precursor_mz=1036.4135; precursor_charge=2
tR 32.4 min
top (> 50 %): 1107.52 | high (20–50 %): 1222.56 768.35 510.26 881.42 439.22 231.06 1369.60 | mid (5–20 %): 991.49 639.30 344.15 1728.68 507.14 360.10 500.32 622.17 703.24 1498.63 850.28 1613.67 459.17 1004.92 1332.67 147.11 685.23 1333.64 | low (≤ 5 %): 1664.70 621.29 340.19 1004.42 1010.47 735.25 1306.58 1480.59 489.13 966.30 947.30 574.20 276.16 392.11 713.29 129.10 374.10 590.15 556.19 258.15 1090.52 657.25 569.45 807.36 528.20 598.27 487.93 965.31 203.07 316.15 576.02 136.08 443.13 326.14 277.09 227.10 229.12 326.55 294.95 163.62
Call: DDIDDEM(ox)DPEIEEAYEK
Estimated confidence: very strong
Modifications: oxidation on M7 | Species: Homo sapiens | Order not fixed by the main ion series: none
Ion assignments: 147.11 (y1) | 276.16 (y2) | 439.22 (y3) | 510.26 (y4) | 639.30 (y5) | 768.35 (y6) | 881.42 (y7) | 1010.47 (y8) | 1107.52 (y9) | 1222.56 (y10) | 1369.60 (y11) | 1498.63 (y12) | 1613.67 (y13) | 1728.68 (y14) | 231.06 (b2) | 344.15 (b3) | 459.17 (b4) | 574.20 (b5) | 703.24 (b6) | 850.28 (b7) | 965.31 (b8) | 129.10 (y1-H2O) | 258.15 (y2-H2O) | 621.29 (y5-H2O) | 1664.70 (y14-CH4SO) | 326.14 (b3-H2O) | 556.19 (b5-H2O) | 685.23 (b6-H2O) | 947.30 (b8-H2O) | 203.07 (a2) | 316.15 (a3) | 1004.42 (precursor-CH4SO(2+)) | 227.10 (int. PE) | 229.12 (int. DI) | 277.09 (int. EM(ox)) | 340.19 (int. PEI) | 360.10 (int. DDE) | 374.10 (int. DEM(ox)-H2O) | 392.11 (int. DEM(ox)) | 507.14 (int. DDEM(ox)) | 598.27 (int. PEIEE) | 136.08 (imm. Y) | 1004.92 (precursor-CH4SO(2+)+i)

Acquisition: The sample under study is from Homo sapiens. The method of fragmentation was HCD.